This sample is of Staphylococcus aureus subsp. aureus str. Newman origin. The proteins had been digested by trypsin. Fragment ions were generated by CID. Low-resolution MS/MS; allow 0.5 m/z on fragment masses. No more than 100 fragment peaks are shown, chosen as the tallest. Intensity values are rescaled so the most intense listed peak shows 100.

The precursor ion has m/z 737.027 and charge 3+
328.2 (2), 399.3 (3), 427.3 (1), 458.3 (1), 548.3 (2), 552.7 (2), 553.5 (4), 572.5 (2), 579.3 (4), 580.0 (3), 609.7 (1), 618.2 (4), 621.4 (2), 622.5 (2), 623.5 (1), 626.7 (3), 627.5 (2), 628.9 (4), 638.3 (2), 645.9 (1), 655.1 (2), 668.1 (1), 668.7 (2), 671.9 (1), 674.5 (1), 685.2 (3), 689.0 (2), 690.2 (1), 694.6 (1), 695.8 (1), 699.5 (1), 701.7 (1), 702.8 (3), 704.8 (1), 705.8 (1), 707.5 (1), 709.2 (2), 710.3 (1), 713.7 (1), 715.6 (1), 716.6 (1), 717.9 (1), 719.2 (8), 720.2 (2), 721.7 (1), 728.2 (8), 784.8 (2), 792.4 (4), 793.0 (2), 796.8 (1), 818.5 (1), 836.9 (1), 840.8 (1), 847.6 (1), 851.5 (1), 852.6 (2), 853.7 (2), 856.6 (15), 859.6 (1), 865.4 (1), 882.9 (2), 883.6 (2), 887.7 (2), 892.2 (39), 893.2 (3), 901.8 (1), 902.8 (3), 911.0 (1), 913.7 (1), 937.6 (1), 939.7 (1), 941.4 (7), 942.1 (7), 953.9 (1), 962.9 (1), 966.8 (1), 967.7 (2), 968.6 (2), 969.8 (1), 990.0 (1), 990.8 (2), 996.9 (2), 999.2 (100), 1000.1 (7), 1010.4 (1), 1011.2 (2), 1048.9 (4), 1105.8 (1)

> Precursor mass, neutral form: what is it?
2208.059 Da. Working: subtract the proton mass 1.00728 from the m/z, then multiply by 3.

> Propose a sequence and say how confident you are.
LVDVAQDVIVR[Label:13C(6)15N(4)]EEDC[Carbamidomethyl]GTDR[Label:13C(6)15N(4)] - 0.99

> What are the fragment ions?
579.3 y9(2+)
618.2 y5
628.9 y10(2+)
685.2 y11(2+)
792.4 y13(2+)
856.6 y14(2+)
892.2 y15(2+)
941.4 y16(2+)
999.2 y17(2+)

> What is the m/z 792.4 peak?
It is y13(2+) at m/z 792.4: the last 13 residues (DVIVREEDCGTDR), charge 2+.

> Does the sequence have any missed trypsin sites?
No, none.

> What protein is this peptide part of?
DNA-directed RNA polymerase subunit beta' (rpoC, P0C1T4), residues 808 to 826; number of other genes with the same peptide: 2.

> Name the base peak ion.
The signal at m/z 999.2 corresponds to y17(2+), namely the last 17 residues (DVAQDVIVREEDCGTDR), charge 2+.